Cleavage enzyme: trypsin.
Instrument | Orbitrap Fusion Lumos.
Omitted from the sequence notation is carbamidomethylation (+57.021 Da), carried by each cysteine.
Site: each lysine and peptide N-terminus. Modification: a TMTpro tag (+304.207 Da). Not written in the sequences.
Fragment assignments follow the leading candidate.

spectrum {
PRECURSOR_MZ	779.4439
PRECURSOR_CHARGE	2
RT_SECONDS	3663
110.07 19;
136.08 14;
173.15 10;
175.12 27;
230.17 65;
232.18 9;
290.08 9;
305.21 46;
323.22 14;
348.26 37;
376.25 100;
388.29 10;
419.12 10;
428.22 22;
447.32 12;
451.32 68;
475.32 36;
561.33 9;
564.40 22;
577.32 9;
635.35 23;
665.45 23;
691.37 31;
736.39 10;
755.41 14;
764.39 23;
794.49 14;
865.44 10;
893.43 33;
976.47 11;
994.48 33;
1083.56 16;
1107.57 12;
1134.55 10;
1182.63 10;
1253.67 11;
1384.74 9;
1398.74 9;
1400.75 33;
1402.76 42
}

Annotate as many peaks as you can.
* 376.25 = b1
* 451.32 = y1
* 305.21 = tag ion
* 348.26 = a1
* 475.32 = b2
* 994.48 = b6
* 893.43 = b5
* 665.45 = y3
* 635.35 = b3
* 764.39 = b4
* 564.40 = y2
* 1083.56 = y6
* 794.49 = y4
* 447.32 = a2
* 1107.57 = b7
* 976.47 = b6-H2O
* 419.12 = internal-CEE
* 865.44 = a5
* 1182.63 = y7
* 736.39 = a4
* 290.08 = internal-CE

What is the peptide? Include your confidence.
AVCEETLK
Chance of being right: 99%